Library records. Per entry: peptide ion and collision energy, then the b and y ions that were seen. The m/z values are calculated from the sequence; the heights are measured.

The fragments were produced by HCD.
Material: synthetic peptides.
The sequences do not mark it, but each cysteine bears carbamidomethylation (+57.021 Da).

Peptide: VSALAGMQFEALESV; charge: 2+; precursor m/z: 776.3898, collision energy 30
205.118 [100] <y2>
1105.535 [31] <b11>
118.086 [27] <y1>
187.108 [16] <b2>
758.387 [16] <b8>
258.145 [15] <b3>
1034.498 [15] <b10>
630.328 [15] <b7>
442.266 [10] <b5>
371.229 [10] <b4>
334.161 [9] <y3>
905.455 [9] <b9>
499.287 [7] <b6>
447.245 [4] <y4>

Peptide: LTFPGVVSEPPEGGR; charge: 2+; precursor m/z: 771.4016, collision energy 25
590.801 [100] <y12^2+>
664.336 [47] <y13^2+>
612.310 [35] <y6>
927.453 [24] <y9>
828.385 [24] <y8>
1180.596 [23] <y12>
615.350 [6] <b6>
1083.543 [6] <y11>
741.353 [5] <y7>
714.419 [3] <b7>
215.139 [3] <b2>
930.493 [3] <b9>
1026.521 [3] <y10>
1327.664 [2] <y13>
289.162 [2] <y3>
515.257 [1] <y5>
516.282 [1] <b5>
714.859 [1] <y14^2+>
459.260 [1] <b4>
362.207 [1] <b3>
801.451 [1] <b8>
1027.546 [1] <b10>
232.140 [1] <y2>
418.204 [1] <y4>
1253.641 [1] <b12>
513.764 [1] <y10^2+>
1428.712 [1] <y14>

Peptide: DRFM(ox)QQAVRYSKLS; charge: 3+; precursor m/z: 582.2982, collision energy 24
763.880 [100] <b12^2+>
219.134 [24] <y2>
820.422 [10] <b13^2+>
699.833 [8] <b11^2+>
411.682 [5] <b6^2+>
106.050 [5] <y1>
574.785 [4] <b9^2+>
447.200 [4] <b7^2+>

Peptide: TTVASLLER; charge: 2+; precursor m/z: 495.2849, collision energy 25
688.399 [100] <y6>
787.467 [92] <y7>
203.103 [59] <b2>
617.362 [57] <y5>
417.246 [14] <y3>
302.171 [13] <b3>
530.330 [12] <y4>
394.237 [10] <y7^2+>
373.208 [8] <b4>
304.162 [6] <y2>
175.119 [4] <y1>
888.515 [3] <y8>
444.761 [3] <y8^2+>
460.240 [1] <b5>
309.184 [1] <y5^2+>
344.703 [1] <y6^2+>
573.324 [1] <b6>
686.408 [1] <b7>
815.451 [1] <b8>

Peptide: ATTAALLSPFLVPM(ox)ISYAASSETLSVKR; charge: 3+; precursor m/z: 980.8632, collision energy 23
1106.588 [100] <y20^2+>
1150.104 [64] <y21^2+>
1206.646 [30] <y22^2+>
529.298 [29] <b6>
642.382 [21] <b7>
878.451 [20] <y16^2+>
729.414 [16] <b8>
1263.188 [14] <y23^2+>
416.214 [13] <b5>
927.985 [10] <y17^2+>
175.119 [6] <y1>
345.177 [5] <b4>
1298.706 [5] <y24^2+>
1755.895 [4] <y16>
1058.061 [3] <y19^2+>
984.527 [3] <y18^2+>
656.349 [2] <y12^2+>
303.214 [2] <y2>